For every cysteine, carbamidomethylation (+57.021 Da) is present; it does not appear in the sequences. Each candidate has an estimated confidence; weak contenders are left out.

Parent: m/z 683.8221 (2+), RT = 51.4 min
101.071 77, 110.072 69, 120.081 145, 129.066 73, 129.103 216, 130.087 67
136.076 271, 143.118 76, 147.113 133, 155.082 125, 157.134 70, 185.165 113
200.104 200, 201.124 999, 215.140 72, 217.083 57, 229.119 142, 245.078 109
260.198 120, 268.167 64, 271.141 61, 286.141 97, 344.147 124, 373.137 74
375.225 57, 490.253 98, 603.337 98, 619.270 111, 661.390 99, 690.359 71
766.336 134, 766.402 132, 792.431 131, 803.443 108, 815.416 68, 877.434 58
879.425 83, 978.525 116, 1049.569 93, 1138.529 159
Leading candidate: DIDEQYLDDIK
Estimated confidence: 0.99
Modified residues: none | Molecular formula: C59H91N13O24 | Cleavages seen: 8 of 10 | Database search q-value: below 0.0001 | Neutral mass: 1365.630 Da
Peak labels:
immonium Q 101.071
y1-H2O 129.103
y1-NH3 130.087
immonium Y 136.076
y1 147.113
a2 201.124
int. DE-CO 217.083
b2 229.119
int. DE 245.078
y2 260.198
b3 344.147
int. DEQ 373.137
y3 375.225
y4 490.253
y5 603.337
y6 766.402
y7-NH3 877.434
y9 1138.529

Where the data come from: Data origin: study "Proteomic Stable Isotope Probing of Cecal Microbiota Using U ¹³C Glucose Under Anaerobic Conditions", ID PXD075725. Experimental condition: organism: mouse cecal microbiota; treatment: 100% U-13C glucose labelling; medium: deoxygenated M9 medium with 0.3 g/L sodium thioglycolate; setting: anaerobic incubation. Enzyme used for proteolysis: trypsin. Acquisition: HCD on Orbitrap Fusion Lumos.